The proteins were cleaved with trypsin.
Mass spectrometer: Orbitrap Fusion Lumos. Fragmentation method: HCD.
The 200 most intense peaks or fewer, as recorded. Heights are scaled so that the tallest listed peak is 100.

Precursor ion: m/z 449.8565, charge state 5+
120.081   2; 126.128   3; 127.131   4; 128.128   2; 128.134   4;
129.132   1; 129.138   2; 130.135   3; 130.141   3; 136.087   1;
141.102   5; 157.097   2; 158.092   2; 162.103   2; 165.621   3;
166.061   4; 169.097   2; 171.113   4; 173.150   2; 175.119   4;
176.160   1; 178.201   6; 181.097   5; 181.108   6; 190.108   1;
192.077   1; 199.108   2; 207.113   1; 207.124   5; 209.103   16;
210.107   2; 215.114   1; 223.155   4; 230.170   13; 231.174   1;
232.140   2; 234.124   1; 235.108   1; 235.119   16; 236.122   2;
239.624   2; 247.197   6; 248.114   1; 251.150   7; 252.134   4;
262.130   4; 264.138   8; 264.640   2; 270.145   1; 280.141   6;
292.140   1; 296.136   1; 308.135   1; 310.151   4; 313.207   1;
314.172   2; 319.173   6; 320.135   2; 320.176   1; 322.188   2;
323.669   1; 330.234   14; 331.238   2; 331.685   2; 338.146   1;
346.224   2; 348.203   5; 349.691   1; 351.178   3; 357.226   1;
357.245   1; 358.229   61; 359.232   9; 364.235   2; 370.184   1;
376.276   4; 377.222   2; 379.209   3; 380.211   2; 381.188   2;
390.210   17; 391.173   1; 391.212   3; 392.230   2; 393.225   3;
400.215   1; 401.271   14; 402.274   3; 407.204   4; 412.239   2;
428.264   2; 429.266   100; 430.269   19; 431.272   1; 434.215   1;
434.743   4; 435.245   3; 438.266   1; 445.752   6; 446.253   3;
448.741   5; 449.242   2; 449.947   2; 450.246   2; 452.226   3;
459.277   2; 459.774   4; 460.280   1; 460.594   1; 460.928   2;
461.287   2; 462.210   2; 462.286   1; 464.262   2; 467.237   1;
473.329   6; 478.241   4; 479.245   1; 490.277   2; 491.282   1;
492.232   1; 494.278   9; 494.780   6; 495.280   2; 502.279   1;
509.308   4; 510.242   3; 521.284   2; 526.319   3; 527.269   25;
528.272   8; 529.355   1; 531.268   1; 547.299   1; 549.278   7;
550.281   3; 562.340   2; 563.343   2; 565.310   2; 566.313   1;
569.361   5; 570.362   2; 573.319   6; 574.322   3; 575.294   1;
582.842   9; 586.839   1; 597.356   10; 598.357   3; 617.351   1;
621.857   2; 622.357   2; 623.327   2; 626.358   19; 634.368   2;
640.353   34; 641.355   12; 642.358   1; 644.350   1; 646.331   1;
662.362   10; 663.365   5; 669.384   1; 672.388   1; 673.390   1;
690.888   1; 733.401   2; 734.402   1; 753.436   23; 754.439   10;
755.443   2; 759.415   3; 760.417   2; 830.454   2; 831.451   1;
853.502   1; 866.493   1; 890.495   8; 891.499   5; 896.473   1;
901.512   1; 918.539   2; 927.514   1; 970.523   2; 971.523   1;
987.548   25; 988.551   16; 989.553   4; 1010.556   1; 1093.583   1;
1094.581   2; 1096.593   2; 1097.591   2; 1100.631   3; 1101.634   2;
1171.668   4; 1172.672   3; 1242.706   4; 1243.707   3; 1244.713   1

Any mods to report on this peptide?
Yes. On the peptide: a TMT 6/10/11-plex tag on the N-terminus.

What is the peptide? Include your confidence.
1. (tmt)-QAPAPTAHAALPHLLHASGR	99%

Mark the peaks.
b2+ at 429.27, b1+ at 358.23, y6+ at 640.35, y5+ at 527.27, y9+ at 987.55, y7+ at 753.44, b2+ M+1 at 430.27, y4+ at 390.21, y9+ M+1 at 988.55, internal AH at 209.10, internal PH at 235.12, a2+ at 401.27, a1+ at 330.23, cleaved tag at 230.17, y6+ M+1 at 641.36, y7+ M+1 at 754.44, b4+ at 597.36, y9++ at 494.28, b1+ M+1 at 359.23, y8+ at 890.50, y5++ at 264.14, y5+ M+1 at 528.27, internal PTAHAA at 549.28, internal HL at 251.15, y9++ M+1 at 494.78, y3+ at 319.17, internal AHA at 280.14, b10++ at 573.32, y8++ at 445.75, internal AH-CO at 181.11, internal PT-H2O at 181.10, internal AP-CO at 141.10, internal PH-CO at 207.12, a4+ at 569.36, y8+ M+1 at 891.50, internal LPH at 348.20, reporter at 127.13, y1+ at 175.12, y9+ M+2 at 989.55, y11+ at 1171.67, internal HL-CO at 223.16, internal PT-CO at 171.11, y12+ at 1242.71, internal TAH at 310.15, internal PTAH at 407.20, internal PTAHA at 478.24, internal APT-H2O at 252.13, reporter at 128.13, internal HAAL at 393.23, y11+ M+1 at 1172.67, reporter at 130.14, y5-NH3+ at 510.24, b3+ at 526.32, b4+ M+1 at 598.36, y8++ M+1 at 446.25, y4+ M+1 at 391.21, a2+ M+1 at 402.27, y12+ M+1 at 1243.71, internal AHAA at 351.18, y10+ at 1100.63, reporter at 130.14, reporter at 126.13, internal PTAHAA M+1 at 550.28, internal AP at 169.10, reporter at 128.13, internal HLL at 364.24, internal LHA at 322.19, y10+ M+1 at 1101.63, y12++ at 621.86, internal LPHL at 461.29, y5++ M+1 at 264.64, internal PT at 199.11, reporter at 129.14, y1-NH3+ at 158.09, y9-NH3+ at 970.52, internal PH M+1 at 236.12, b2-NH3+ at 412.24, a4+ M+1 at 570.36, y12++ M+1 at 622.36, y6-NH3+ at 623.33, a1+ M+1 at 331.24, internal TAHA at 381.19, y7++ at 377.22, y9++ M+2 at 495.28, y7+ M+2 at 755.44, y2+ at 232.14, y13+++ M+1 at 460.93, internal AH M+1 at 210.11, b7+ at 866.49, y6+ M+2 at 642.36, internal PAPTAH at 575.29, y13+++ at 460.59, cleaved tag M+1 at 231.17, internal APT at 270.15, reporter at 129.13, b2+ M+2 at 431.27, internal PTAHA M+1 at 479.25, internal TAH-H2O at 292.14, y9-NH3+ M+1 at 971.52, internal LPHL M+1 at 462.29, y12+ M+2 at 1244.71, y2-NH3+ at 215.11, y3+ M+1 at 320.18, b12-H2O++ at 669.38, b8++ at 502.28, internal HAS at 296.14

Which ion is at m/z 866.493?
m/z 866.493: b7+, the first 7 residues (QAPAPTA), charge 1+.

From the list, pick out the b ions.
b1, b2, b3, b4, b7, b8 and b10.